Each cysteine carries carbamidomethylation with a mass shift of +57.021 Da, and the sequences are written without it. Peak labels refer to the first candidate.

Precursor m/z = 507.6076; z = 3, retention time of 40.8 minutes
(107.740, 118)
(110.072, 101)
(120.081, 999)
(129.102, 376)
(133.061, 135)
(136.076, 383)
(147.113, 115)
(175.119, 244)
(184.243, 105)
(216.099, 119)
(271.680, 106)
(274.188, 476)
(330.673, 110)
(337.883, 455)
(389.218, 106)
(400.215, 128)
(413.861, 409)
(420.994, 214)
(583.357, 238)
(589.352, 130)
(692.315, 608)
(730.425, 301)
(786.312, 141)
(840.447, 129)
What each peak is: 175.12 (y(1)), 274.19 (y(2)), 389.22 (y(3)), 692.32 (y(6)), 583.36 (b(6)), 730.43 (b(7)), 120.08 (imm F)
What it could be: {"KGVAINFVTSDDVR": "probable, 90%"}
Mods: none
Intensity explained: 48%
Source protein: ATP-dependent RNA helicase FAL1 (ASPBRDRAFT_71910, A0A1L9UW26)
Protein positions: 361-374
Protein's organism: Aspergillus brasiliensis
Measured neutral mass: 1519.801 Da

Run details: Biological source: Aspergillus brasiliensis CBS 101740. Protein digestion was performed with trypsin. For these measurements the instrument was Q Exactive HF.